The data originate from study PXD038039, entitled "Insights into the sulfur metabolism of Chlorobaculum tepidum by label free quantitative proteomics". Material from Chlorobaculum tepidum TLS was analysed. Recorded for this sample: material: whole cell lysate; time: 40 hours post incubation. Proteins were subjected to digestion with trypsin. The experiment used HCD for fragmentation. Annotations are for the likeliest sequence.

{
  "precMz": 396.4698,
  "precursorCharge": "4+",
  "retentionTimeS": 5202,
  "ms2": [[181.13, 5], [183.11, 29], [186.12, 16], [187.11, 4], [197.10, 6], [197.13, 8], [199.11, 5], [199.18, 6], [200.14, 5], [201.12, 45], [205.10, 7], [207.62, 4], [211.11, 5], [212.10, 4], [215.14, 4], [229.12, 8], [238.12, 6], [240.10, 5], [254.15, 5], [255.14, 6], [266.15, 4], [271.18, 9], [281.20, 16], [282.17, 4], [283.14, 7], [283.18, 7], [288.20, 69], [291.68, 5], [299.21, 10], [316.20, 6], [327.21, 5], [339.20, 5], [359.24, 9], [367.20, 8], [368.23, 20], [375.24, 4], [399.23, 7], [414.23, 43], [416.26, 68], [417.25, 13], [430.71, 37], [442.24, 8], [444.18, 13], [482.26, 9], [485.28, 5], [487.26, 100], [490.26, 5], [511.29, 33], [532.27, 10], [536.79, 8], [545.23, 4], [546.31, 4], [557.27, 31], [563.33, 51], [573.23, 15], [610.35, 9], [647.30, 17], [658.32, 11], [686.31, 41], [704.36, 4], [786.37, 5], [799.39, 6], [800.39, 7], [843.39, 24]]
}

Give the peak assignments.
288.20: y2, 417.25: y3, 532.27: y4, 647.30: y5, 430.71: y7^2, 487.26: y8^2, 536.79: y9^2, 186.12: b2, 299.21: b3, 414.23: b4, 207.62: b4^2, 511.29: b5, 610.35: b6, 271.18: y2-NH3, 399.23: y3-H2O, 786.37: y6-NH3, 843.39: y7-NH3, 281.20: b3-H2O, 199.11: b4-NH3^2, 197.13: PV internal, 201.12: LD-CO internal, 229.12: LD internal, 327.21: IGR internal, 442.24: IGRD internal, 444.18: GRDD internal

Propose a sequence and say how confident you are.
- GKLDPVIGRDDEIR, 0.99